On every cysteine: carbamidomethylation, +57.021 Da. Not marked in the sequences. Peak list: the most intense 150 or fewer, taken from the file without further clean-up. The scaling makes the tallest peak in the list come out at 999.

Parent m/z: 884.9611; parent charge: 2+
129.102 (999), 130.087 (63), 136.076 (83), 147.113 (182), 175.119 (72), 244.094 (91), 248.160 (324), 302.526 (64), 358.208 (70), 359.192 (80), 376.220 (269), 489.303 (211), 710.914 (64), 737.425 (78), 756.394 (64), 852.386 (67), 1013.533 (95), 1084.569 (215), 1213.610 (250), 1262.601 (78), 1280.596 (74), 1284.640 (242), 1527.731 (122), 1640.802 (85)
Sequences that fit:
1. KLNEAEAFETFLQTK [99%]
Precursor error: +1.9 ppm
Intensity explained: 89%
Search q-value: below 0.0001
Neutral mass: 1767.908 Da
Order taken from the database: N3-E4, F8-E9, T10-F11
Fragment assignments: y1-H2O at 129.102; y1-NH3 at 130.087; y1 at 147.113; internal NE at 244.094; y2 at 248.160; y3-H2O at 358.208; y3-NH3 at 359.192; y3 at 376.220; y4 at 489.303; y6 at 737.425; b7 at 756.394; y8 at 1013.533; y9 at 1084.569; y10 at 1213.610; b11-H2O at 1262.601; y11 at 1284.640; y13 at 1527.731; y14 at 1640.802

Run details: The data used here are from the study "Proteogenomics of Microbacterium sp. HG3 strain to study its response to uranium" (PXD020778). Species: Microbacterium sp. Conditions of this sample: strain: HG3. Proteins were subjected to digestion with trypsin. These spectra were measured on Q Exactive HF.